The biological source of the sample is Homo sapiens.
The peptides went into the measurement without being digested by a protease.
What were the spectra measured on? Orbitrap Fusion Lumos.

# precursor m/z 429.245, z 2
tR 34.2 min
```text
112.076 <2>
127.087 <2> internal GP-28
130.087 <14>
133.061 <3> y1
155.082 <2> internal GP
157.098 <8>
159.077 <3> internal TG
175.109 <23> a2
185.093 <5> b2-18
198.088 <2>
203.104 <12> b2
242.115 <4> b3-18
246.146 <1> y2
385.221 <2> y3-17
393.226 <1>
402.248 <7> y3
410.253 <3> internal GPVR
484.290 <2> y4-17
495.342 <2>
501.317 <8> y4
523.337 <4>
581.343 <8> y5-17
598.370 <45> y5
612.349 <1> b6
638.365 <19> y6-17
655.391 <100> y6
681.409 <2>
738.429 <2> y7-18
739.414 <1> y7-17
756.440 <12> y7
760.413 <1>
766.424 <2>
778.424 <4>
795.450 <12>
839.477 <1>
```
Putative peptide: TTGPVRIN - 0.99
Molecular formula: C36H64N12O12 | Matched intensity: 83% | Cleavages seen: 7 of 7 | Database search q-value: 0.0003 | Protein's organism: Homo sapiens | Neutral mass: 856.475 Da | Residues the ladder does not order: none